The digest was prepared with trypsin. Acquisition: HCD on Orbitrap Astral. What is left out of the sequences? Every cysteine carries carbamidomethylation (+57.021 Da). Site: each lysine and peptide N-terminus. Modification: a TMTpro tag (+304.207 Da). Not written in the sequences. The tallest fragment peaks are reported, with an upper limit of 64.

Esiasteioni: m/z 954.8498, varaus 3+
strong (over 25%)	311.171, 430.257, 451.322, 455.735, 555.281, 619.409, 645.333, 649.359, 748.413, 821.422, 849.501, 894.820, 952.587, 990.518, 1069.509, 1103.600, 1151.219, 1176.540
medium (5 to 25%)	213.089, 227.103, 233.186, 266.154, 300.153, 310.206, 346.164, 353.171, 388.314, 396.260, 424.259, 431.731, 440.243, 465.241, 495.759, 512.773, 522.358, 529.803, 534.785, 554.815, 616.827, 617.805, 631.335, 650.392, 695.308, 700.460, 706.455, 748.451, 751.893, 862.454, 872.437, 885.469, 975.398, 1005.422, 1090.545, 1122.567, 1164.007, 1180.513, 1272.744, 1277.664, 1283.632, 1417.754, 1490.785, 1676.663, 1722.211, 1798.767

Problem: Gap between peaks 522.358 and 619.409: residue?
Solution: The spacing comes out at 97.051. That corresponds to proline (P), residue mass 97.053.

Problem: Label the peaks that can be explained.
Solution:
300.153	IEG internal
310.206	y3^2+
311.171	PVN internal
451.322	y1
522.358	y2
529.803	y7-H2O^2+
619.409	y3
631.335	b4-H2O
748.413	b5
748.451	y4
849.501	y5
862.454	b6
990.518	b7
1103.600	b8
1272.744	y9

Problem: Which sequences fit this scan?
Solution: ADGTVNQIEGEATPVNLTEPAK (0.99)

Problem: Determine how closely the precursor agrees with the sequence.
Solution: The expected m/z is 954.8495, making the error +0.3 ppm.

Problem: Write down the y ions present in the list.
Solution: y1, y2, y3, y4, y5 and y9.